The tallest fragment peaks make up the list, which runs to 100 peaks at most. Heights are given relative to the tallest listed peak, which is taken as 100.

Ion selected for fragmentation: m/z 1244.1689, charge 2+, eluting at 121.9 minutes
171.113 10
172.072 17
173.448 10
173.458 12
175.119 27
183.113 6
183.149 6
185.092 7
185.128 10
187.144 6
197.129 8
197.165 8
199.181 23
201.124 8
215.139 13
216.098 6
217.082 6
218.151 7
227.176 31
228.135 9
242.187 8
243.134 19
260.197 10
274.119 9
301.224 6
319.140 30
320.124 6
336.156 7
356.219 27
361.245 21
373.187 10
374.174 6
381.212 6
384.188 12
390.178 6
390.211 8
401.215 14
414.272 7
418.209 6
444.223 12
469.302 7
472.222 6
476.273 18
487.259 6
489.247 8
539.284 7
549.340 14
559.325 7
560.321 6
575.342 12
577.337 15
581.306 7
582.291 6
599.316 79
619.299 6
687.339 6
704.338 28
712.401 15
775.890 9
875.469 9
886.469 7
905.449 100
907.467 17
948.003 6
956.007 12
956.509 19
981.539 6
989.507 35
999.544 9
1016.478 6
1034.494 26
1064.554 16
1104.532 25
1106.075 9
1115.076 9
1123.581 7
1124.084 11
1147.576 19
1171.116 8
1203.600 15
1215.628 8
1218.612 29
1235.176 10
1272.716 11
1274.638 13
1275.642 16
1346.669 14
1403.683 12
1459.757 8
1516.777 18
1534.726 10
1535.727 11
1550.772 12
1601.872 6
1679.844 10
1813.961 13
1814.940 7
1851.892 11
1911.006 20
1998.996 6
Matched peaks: y2 (260.197), y3 (361.245), y4 (476.273), y5 (575.342), y11 (1272.716), y14 (1601.872), y17 (1911.006), y17(2+) (956.007), y20(2+) (1123.581), b2 (242.187), b5 (577.337), b8 (886.469), b9 (999.544), b11 (1215.628), b16(2+) (907.467), b21(2+) (1171.116), y19-17(2+) (1064.554), y20-17(2+) (1115.076), b5-18 (559.325), b9-18 (981.539), b11-18(2+) (599.316), b17-18(2+) (948.003), b20-17(2+) (1106.075), a5 (549.340), prec-18(2+) (1235.176), int. TFS (336.156), y17(2+) isotope (956.509), y20(2+) isotope (1124.084)
Best hit: KITFSPPDITDREIAEVVDTLK (prob. 0.99)
Mass error: -1.4 ppm
Organism: Fusobacterium nucleatum
Observed mass: 2486.323 Da

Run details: Species of origin: Fusobacterium nucleatum subsp. nucleatum ATCC 23726. Conditions of this sample: strain: ATCC 23726; material: cells; genome: NZ_CP028109.1. The protein sample was treated with trypsin for digestion. Instrument: Orbitrap Fusion; fragmentation: HCD.